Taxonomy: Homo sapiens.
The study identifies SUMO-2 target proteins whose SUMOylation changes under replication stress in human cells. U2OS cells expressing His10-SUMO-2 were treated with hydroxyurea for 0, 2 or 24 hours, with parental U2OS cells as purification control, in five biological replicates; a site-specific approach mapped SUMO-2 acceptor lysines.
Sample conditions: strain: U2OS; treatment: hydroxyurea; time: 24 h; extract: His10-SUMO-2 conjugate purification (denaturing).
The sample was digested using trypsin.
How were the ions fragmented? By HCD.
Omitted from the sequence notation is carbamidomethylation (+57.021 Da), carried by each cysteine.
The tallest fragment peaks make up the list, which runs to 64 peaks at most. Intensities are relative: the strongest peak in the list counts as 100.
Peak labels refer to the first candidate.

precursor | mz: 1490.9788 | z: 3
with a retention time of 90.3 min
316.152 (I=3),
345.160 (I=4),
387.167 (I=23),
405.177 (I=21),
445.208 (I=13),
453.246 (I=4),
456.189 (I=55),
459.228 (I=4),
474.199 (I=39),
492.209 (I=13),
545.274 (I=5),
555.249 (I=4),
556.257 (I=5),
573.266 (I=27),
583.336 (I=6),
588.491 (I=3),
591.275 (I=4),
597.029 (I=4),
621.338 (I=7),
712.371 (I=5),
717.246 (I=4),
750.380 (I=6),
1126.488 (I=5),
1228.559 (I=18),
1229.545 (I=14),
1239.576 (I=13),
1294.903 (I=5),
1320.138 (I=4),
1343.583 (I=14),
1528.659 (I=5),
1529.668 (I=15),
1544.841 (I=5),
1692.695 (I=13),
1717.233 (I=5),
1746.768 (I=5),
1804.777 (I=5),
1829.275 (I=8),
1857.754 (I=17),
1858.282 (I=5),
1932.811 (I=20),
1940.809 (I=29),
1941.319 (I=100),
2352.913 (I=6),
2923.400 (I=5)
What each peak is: {"y32++ 13C": 1941.319, "b4-H2O": 474.199, "y32++": 1940.809, "b5-H2O": 573.266, "b3-H2O": 387.167, "b3": 405.177, "y14-NH3": 1932.811, "y9": 1228.559, "y11": 1529.668, "y10": 1343.583, "y12": 1692.695, "b4": 492.209, "y4": 583.336, "y5": 712.371, "b5": 591.275, "int VES": 316.152}
Potential peptides:
1. EFQSVPAGPAGAVESCEICQEQFEQYWDEEEEEWHLK, 90%
Elemental formula: C196H276N48O69S2
Theoretical neutral mass: 4469.9005 Da
Error: +3.1 ppm
Protein: Pre-mRNA cleavage complex 2 protein Pcf11 (PCF11, O94913)
Position in protein: 1428-1464
Species: Homo sapiens
Precursor neutral mass: 4469.915 Da
Order not shown by the fragments: E1-Q3, P6-Q25, W34-K37